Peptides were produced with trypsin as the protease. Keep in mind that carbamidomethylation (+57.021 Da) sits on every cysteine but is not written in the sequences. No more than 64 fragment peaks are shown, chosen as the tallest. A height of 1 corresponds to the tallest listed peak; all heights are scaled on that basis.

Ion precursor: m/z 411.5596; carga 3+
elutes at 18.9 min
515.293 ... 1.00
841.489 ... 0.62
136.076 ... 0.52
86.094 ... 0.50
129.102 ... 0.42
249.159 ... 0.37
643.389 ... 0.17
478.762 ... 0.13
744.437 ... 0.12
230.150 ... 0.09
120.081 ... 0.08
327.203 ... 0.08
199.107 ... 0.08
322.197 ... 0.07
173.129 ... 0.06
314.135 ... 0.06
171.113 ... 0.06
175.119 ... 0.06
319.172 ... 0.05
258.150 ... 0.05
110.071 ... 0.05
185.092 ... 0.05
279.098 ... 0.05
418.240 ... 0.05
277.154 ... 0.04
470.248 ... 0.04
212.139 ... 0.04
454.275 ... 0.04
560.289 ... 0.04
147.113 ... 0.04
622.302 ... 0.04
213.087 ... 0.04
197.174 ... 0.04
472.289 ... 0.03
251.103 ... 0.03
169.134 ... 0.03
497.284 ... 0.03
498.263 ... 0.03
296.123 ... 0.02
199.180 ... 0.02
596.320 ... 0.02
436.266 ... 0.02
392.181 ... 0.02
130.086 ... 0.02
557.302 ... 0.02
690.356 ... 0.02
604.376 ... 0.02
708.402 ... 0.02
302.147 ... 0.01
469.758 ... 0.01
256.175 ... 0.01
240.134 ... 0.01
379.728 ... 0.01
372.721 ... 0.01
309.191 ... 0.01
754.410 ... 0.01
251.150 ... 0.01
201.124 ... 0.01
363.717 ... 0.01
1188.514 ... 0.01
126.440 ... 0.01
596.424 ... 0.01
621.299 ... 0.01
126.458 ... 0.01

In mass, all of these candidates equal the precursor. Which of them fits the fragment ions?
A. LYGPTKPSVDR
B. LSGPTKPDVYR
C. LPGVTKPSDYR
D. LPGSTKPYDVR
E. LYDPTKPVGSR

Answer E: LYDPTKPVGSR.

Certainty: very high
Assignments: y5 = 515.293, y8 = 841.489, imm. Y = 136.076, a2 = 249.159, y6 = 643.389, y9^2+ = 478.762, y7 = 744.437, internal TK = 230.150, internal PTK = 327.203, internal PT = 199.107, y6^2+ = 322.197, internal DPT = 314.135, internal PT-CO = 171.113, y1 = 175.119, y3 = 319.172, y5^2+ = 258.150, internal DP-CO = 185.092, internal YD = 279.098, y4 = 418.240, b2 = 277.154, y9-NH3^2+ = 470.248, internal TK-H2O = 212.139, y10^2+ = 560.289, internal DP = 213.087, internal YD-CO = 251.103, y5-H2O = 497.284, y5-NH3 = 498.263, internal DPT-H2O = 296.123, b3 = 392.181, y3-NH3 = 302.147, y9-H2O^2+ = 469.758, y7^2+ = 372.721, internal PTK-H2O = 309.191, y7-H2O^2+ = 363.717